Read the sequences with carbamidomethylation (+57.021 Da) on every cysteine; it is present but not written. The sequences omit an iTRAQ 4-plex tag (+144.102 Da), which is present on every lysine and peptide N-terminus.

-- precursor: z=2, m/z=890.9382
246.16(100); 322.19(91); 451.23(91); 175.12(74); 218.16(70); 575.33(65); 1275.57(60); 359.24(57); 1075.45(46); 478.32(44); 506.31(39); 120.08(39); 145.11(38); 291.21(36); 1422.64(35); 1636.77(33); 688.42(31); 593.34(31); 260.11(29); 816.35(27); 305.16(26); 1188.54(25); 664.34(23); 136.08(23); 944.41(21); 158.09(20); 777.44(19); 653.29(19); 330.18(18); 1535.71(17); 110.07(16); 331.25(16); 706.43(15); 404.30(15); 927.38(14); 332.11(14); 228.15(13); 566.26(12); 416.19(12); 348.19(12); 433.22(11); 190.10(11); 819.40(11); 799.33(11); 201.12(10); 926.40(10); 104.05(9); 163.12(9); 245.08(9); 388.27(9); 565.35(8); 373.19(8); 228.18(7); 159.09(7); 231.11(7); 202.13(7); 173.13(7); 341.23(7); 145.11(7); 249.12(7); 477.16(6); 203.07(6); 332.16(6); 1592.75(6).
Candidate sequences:
  TLFSLMQYSDEFR 99%
Mass error: -0.3 ppm
Cleavages seen: 12 of 12
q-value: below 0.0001
Residues whose order the peaks leave open: none
Peaks accounted for:
246.16(100) "b1+"; 322.19(91) "y2+"; 451.23(91) "y3+"; 175.12(74) "y1+"; 218.16(70) "a1+"; 575.33(65) "b4-H2O+"; 1275.57(60) "y10+"; 359.24(57) "b2+"; 1075.45(46) "y8+"; 478.32(44) "a3+"; 506.31(39) "b3+"; 120.08(39) "immonium F"; 145.11(38) "cleaved tag"; 291.21(36) "?"; 1422.64(35) "y11+"; 1636.77(33) "?"; 688.42(31) "b5-H2O+"; 593.34(31) "b4+"; 260.11(29) "internal-MQ"; 816.35(27) "y6+"; 305.16(26) "y2-NH3+"; 1188.54(25) "y9+"; 664.34(23) "?"; 136.08(23) "immonium Y"; 944.41(21) "y7+"; 158.09(20) "y1-NH3+"; 777.44(19) "?"; 653.29(19) "y5+"; 330.18(18) "internal-LFS-H2O"; 1535.71(17) "y12+"; 110.07(16) "?"; 331.25(16) "a2+"; 706.43(15) "b5+"; 404.30(15) "?"; 927.38(14) "y7-NH3+"; 332.11(14) "internal-SDE"; 228.15(13) "?"; 566.26(12) "y4+"; 416.19(12) "?"; 348.19(12) "internal-LFS"; 433.22(11) "y3-H2O+"; 190.10(11) "?"; 819.40(11) "?"; 799.33(11) "y6-NH3+"; 201.12(10) "internal-SL"; 926.40(10) "y7-H2O+"; 104.05(9) "immonium M"; 163.12(9) "?"; 245.08(9) "internal-DE"; 388.27(9) "?"; 565.35(8) "a4+"; 373.19(8) "internal-LMQ"; 228.18(7) "?"; 159.09(7) "?"; 231.11(7) "?"; 202.13(7) "?"; 173.13(7) "internal-SL-CO"; 341.23(7) "b2-H2O+"; 145.11(7) "?"; 249.12(7) "?"; 477.16(6) "?"; 203.07(6) "internal-SD"; 332.16(6) "internal-SLM"; 1592.75(6) "?".

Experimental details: The material is from Mus musculus. Experimental condition: material: sperm; itraq mix: Cmtm4 knockout and wild type. The sample was digested using trypsin. The measurements were made on Q Exactive.